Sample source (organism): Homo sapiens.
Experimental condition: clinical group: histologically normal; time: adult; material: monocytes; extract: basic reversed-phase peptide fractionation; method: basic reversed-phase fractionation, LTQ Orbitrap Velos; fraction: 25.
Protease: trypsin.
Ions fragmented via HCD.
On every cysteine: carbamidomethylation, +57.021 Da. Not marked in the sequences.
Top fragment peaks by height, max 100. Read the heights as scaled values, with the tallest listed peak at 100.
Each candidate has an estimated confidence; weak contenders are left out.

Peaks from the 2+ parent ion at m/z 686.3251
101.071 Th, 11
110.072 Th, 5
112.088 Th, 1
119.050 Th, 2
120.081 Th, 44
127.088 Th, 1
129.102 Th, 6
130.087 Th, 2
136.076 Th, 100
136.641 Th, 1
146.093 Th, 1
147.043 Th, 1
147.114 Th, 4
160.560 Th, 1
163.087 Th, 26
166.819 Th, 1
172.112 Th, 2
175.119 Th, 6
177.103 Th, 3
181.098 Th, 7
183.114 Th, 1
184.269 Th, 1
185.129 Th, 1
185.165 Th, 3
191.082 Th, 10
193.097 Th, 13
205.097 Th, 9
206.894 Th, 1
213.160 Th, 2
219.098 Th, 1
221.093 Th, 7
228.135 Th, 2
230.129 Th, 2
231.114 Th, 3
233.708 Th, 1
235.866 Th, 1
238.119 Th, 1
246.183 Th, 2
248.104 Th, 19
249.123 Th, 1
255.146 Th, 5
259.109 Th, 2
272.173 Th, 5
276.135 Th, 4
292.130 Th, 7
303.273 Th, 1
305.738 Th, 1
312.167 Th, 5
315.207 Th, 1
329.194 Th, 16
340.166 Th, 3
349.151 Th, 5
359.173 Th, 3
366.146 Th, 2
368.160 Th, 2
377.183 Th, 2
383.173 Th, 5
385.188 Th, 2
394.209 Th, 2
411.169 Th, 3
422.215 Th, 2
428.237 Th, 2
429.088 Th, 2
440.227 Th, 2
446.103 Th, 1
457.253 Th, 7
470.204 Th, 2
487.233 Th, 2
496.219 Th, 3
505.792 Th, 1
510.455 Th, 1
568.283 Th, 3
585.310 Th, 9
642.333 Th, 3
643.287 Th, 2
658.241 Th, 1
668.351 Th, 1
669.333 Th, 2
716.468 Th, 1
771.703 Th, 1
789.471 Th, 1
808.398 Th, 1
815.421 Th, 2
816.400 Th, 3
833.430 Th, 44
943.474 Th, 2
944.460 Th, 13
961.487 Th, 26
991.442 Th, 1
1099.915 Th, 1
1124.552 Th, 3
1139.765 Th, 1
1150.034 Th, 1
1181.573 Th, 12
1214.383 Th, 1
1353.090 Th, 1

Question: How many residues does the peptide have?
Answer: 11 residues.

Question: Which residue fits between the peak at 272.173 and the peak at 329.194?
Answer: The gap comes to 57.021. The residue that fits is glycine (G), residue mass 57.021.

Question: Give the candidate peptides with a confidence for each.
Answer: (+43.01)-FGYQFTQQGPR - confident, 99%

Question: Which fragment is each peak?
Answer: y(1) (175.119); y(2) (272.173); y(3) (329.194); y(4) (457.253); y(5) (585.310); y(7) (833.430); y(8) (961.487); y(9) (1124.552); y(10) (1181.573); b(1) (191.082); b(2) (248.104); b(3) (411.169); y(2)-NH3 (255.146); y(3)-NH3 (312.167); y(4)-NH3 (440.227); y(5)-NH3 (568.283); y(6)-H2O (668.351); y(6)-NH3 (669.333); y(7)-H2O (815.421); y(7)-NH3 (816.400); y(8)-H2O (943.474); y(8)-NH3 (944.460); a(1) (163.087); a(3) (383.173); internal-GY-CO (193.097); internal-GY (221.093); internal-FT-H2O (231.114); internal-FT (249.123); internal-QF (276.135); internal-YQ (292.130); internal-GYQ (349.151); internal-QFT-H2O (359.173); internal-QFT (377.183); internal-GYQF (496.219); immonium Q (101.071); immonium R-NH3 (112.088); immonium F (120.081); immonium Y (136.076)

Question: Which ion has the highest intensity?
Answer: You are looking at immonium Y at m/z 136.076, which corresponds to the immonium ion of tyrosine.

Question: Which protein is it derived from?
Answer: Tropomodulin-3 (TMOD3, Q9NYL9), residues 318 to 328.

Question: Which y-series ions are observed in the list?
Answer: y1, y2, y3, y4, y5, y7, y8, y9 and y10.

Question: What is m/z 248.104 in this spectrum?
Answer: m/z 248.104 is assigned as b(2), that is, the first 2 residues (FG), charge 1+.